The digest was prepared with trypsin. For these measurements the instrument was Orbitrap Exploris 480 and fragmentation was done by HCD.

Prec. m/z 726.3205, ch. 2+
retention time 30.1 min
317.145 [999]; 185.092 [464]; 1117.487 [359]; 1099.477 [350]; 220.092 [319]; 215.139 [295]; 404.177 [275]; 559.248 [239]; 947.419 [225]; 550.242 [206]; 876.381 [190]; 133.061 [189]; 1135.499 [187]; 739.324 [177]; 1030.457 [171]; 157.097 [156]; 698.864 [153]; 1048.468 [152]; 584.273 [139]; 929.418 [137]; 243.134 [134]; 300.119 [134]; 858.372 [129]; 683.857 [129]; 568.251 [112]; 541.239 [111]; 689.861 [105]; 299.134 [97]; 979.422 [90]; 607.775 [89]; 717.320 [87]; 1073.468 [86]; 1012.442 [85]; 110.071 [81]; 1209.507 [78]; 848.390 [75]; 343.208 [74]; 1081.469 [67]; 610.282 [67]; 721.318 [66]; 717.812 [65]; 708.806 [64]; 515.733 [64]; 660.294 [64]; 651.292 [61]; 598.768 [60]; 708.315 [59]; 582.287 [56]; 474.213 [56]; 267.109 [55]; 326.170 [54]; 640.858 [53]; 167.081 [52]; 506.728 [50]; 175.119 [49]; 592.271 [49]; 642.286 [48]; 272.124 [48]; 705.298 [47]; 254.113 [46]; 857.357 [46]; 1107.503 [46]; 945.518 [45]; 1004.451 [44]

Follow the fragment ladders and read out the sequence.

Neutral mass 1450.626 Da (precursor m/z 726.3205, 2+).

Stepping through the y ions from the C-terminus, beginning from water plus a proton (19.018):
y1 133.061: +114.043 = N
y2 220.092: +87.031 = S
y3 317.145: +97.053 = P
y4 404.177: +87.032 = S
y? 979.422: +575.245 = a stretch of undetermined residues
y? 1209.507: +230.085 = possibly E + T (order not shown)
From the last y ion up to MH+: 242.13 = possibly E + L/I, or K + N (order not shown)

b ions read from the N-terminal end; the starting point is a proton (1.007):
b2 243.134: +242.127 = possibly E + L/I, or K + N (order not shown)
b? 610.282: +367.148 = a stretch of undetermined residues
b? 739.324: +129.042 = E
b? 876.381: +137.057 = H
b? 947.419: +71.038 = A
b? 1048.468: +101.049 = T
b? 1135.499: +87.031 = S
End of the b ladder to MH+ - H2O: 298.12 = a stretch of undetermined residues

Between the cleavages of b 610.282 and y 979.422, by the precursor mass: 137.06 = H

These singly charged ions give only part of the sequence: <242.127><230.085>HEHATSPSN.

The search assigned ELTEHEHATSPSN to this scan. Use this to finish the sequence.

EL accounts for the 242.127 gap (calc. 242.127).
TE accounts for the 230.085 gap (calc. 230.090).
Its calculated mass is 1450.632 Da, and the precursor gives 1450.626.

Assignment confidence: firm
Matched peaks: 317.145 [y3]; 185.092 [SP internal]; 1117.487 [b10-H2O]; 220.092 [y2]; 215.139 [a2]; 404.177 [y4]; 559.248 [b10-H2O(2+)]; 947.419 [b8]; 876.381 [b7]; 133.061 [y1]; 1135.499 [b10]; 739.324 [b6]; 1030.457 [b9-H2O]; 157.097 [SP-CO internal]; 1048.468 [b9]; 929.418 [b8-H2O]; 243.134 [b2]; 300.119 [y3-NH3]; 858.372 [b7-H2O]; 568.251 [b10(2+)]; 299.134 [y3-H2O]; 979.422 [y9]; 607.775 [b11-H2O(2+)]; 717.320 [precursor-H2O(2+)]; 110.071 [Imm-H]; 1209.507 [y11]; 848.390 [a7]; 610.282 [b5]; 721.318 [b6-H2O]; 717.812 [precursor-NH3(2+)]; 515.733 [b9-H2O(2+)]; 660.294 [b12(2+)]; 651.292 [b12-H2O(2+)]; 582.287 [a5]; 474.213 [b8(2+)]; 267.109 [EH internal]; 326.170 [b3-H2O]; 167.081 [SP-H2O internal]; 592.271 [b5-H2O]; 272.124 [SPS internal]; 254.113 [SPS-H2O internal]; 1107.503 [a10]